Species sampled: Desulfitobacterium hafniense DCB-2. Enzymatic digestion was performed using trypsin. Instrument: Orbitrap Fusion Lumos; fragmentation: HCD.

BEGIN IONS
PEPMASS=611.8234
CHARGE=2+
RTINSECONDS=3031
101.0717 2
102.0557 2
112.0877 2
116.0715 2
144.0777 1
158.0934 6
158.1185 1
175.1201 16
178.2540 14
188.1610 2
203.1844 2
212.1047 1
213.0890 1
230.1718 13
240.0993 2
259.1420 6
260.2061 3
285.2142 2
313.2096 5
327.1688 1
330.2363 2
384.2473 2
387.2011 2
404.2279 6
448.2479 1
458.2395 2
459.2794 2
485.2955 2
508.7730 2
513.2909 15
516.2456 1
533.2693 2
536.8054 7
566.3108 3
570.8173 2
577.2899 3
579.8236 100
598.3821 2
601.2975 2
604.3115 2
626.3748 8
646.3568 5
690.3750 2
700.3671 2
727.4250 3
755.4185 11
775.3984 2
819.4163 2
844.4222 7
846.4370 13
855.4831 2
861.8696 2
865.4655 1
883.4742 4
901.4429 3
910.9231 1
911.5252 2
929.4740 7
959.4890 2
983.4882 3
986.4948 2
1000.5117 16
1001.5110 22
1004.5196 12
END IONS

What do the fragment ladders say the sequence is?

Precursor m/z 611.8234, charge 2+, neutral mass 1221.632 Da.

We read the y series from the C-terminus, starting from water plus a proton (19.018):
y1 175.1201: +156.1023 = R
y3 404.2279: +229.1078 = a gap that could be Q + T
y4 533.2693: +129.0414 = E
y5 646.3568: +113.0875 = L/I
y6 775.3984: +129.0416 = E
y7 846.4370: +71.0386 = A
Intact peptide (MH+) less the final y ion: 376.20 = M(+15.99) with the terminal +229.16

The b series goes from the N-terminus, and its starting value is a proton (1.007):
b2 448.2479: +447.2406 = a gap that could be A + M(+15.99), or M + S, after taking off the terminal +229.16
b3 577.2899: +129.0420 = E
b4 690.3750: +113.0851 = L/I
b5 819.4163: +129.0413 = E
Gap from the last b ion to MH+ - H2O: 385.21 = an unresolved gap

Reading, N- to C-terminus: (tmt)-M(ox)AELE(229.1078 Da)R (unresolved stretches are given as masses). Mass does not tell L from I, so L stands for either.

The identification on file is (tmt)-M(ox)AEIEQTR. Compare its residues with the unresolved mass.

Gap 229.1078 -> QT (229.106)
The peptide's calculated mass is 1221.623 Da.

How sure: 0.99
Fragment assignments: y1 (175.1201), y3 (404.2279), y4 (533.2693), y5 (646.3568), y6 (775.3984), y7 (846.4370), b2 (448.2479), b3 (577.2899), b4 (690.3750), b5 (819.4163), y1-NH3 (158.0934), y2-NH3 (259.1420), y3-NH3 (387.2011), y4-NH3 (516.2456), b2-CH4SO (384.2473), b3-CH4SO (513.2909), b4-CH4SO (626.3748), b5-CH4SO (755.4185), b6-CH4SO (883.4742), b6-H2O (929.4740), precursor-CH4SO++ (579.8236), immonium Q (101.0717), immonium E (102.0557), immonium R-NH3 (112.0877), intact tag (230.1718)